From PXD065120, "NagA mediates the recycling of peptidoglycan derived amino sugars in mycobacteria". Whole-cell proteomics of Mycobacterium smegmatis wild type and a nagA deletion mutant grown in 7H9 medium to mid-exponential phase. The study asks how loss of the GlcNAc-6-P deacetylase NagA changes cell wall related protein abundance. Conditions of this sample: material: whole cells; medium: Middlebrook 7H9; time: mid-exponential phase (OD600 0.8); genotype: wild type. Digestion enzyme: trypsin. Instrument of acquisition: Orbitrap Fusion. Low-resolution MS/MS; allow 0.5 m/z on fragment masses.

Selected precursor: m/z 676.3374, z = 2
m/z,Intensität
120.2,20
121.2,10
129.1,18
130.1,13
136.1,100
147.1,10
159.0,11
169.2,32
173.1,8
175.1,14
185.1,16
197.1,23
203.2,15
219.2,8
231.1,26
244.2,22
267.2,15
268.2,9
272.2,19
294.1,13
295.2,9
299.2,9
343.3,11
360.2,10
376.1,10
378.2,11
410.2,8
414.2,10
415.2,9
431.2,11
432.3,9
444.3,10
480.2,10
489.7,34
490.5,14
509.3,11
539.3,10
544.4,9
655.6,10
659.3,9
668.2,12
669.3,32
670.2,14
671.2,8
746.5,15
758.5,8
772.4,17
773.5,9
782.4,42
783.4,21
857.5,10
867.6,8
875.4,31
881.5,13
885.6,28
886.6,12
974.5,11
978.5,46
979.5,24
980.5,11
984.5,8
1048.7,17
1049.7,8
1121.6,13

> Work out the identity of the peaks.
y1 +R at 175.1, y4 +AAN at 431.2, y5 +L at 544.4, y7 +AM at 746.5, y8 +E at 875.4, y9 +V at 974.5, y10 +F at 1121.6, b2 +TE at 231.1, b3 +F at 378.2, y2-NH3 at 272.2, y4-NH3 at 414.2, b6-H2O at 659.3, a2 at 203.2, y3 or b3-H2O at 360.2, F immonium at 120.2

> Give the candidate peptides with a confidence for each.
TEFVEAMLAANR
Posterior probability: 0.99

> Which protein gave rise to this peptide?
Long-chain-fatty-acid--CoA ligase FadD13 (MSMEI_0128, I7G2I8), residues 87 to 98; number of other genes with the same peptide: 1.

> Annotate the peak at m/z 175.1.
At m/z 175.1: y1, corresponding to the last residue (R), charge 1+.

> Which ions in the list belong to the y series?
y1, y4, y5, y7, y8, y9 and y10.

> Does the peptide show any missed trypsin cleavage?
No missed cleavages.